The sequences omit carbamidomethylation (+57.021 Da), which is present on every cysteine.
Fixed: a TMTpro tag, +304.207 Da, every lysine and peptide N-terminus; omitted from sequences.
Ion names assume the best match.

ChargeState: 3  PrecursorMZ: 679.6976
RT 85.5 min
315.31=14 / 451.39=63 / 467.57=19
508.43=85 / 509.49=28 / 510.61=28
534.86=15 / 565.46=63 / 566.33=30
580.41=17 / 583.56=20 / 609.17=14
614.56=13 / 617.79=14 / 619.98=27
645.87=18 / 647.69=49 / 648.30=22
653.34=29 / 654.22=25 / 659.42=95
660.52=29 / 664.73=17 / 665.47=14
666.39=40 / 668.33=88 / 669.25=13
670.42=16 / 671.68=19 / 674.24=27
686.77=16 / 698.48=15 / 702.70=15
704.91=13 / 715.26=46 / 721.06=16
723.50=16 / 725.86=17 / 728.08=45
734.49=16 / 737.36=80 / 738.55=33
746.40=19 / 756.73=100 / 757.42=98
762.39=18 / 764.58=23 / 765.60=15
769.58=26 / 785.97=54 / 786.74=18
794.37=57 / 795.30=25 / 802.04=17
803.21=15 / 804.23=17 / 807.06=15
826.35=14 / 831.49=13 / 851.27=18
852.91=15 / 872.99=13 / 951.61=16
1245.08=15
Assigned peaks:
- y(1), 451.39
- y(2), 508.43
- y(2) isotope, 509.49
- y(3), 565.46
- y(3) isotope, 566.33
- b(3), 659.42
- b(3) isotope, 660.52
- y(4), 666.39
- b(9)-H2O++, 728.08
- b(10)-H2O++, 756.73
- b(11)++, 794.37
- b(5), 951.61
Candidate: LLQEYCMETGGK
Reliability: 99%
Molecular formula: C76[13C]14H147N17[15N]4O27S2
Calculated monoisotopic mass: 2036.0568 Da
Error: +7.0 ppm
Cleavages seen: 6 of 11
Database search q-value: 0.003
Protein's organism: Homo sapiens
Observed mass: 2036.071 Da

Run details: The sample derives from Homo sapiens. The study maps protein targets of stereochemically defined, alkyne-tagged tryptoline acrylamide electrophiles (stereoprobes) in human cancer cells. It combines protein-directed and cysteine-directed activity-based protein profiling of compound-treated cells. Each run appears to combine several compound treatments in one multiplexed sample. Sample conditions: strain: Ramos; material: cells. Digestion of the proteins employed trypsin. Fragmentation type: CID. Expect fragment mass errors of up to 0.5 m/z.